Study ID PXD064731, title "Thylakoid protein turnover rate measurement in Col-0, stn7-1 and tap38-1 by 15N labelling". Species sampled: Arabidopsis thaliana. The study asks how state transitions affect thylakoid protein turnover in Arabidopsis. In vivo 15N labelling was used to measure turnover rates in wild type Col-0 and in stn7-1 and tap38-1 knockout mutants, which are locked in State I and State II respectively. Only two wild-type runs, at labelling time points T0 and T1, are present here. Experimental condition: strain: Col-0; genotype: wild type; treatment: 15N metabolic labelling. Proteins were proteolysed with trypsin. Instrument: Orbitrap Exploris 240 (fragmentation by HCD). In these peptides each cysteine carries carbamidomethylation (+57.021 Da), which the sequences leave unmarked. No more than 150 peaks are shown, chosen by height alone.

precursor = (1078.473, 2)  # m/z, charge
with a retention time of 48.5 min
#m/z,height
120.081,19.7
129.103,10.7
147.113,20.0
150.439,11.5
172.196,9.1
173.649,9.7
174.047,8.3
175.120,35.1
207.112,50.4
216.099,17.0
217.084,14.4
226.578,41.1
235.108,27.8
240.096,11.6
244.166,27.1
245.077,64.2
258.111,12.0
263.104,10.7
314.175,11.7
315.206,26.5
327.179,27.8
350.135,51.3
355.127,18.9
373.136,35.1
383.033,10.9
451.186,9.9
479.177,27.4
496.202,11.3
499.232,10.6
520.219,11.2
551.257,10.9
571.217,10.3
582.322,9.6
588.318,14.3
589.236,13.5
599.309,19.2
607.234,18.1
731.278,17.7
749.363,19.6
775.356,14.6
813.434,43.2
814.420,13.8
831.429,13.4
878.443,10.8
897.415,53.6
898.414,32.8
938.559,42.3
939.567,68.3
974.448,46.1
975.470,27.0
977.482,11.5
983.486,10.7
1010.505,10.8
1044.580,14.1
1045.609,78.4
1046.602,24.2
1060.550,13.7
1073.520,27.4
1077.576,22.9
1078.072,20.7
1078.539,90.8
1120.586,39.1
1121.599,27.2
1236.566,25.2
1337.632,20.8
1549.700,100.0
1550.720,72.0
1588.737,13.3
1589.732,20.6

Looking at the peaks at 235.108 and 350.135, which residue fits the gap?
Gap 115.027: aspartate (D), residue mass 115.027.

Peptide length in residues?
18 residues in total.

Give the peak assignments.
y1 at 147.113; y2 at 244.166; y3 at 315.206; y5 at 588.318; y7 at 814.420; y8 at 974.448; y9 at 1073.520; y10 at 1236.566; y11 at 1337.632; y13 at 1549.700; y13(2+) at 775.356; b2 at 235.108; b3 at 350.135; b4 at 479.177; b5 at 607.234; y1-18 at 129.103; b5-18 at 589.236; a2 at 207.112; a4 at 451.186; internal-DEQ-18 at 355.127; internal-DEQ at 373.136; immonium F at 120.081

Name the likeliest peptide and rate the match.
* SFDEQPDTYVCPQ[Deamidated]CIAPK - 98%

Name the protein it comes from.
Rubredoxin family protein (AN1_LOCUS22495, A0A5S9Y595), residues 211 to 228; it is shared, with other genes numbering 1.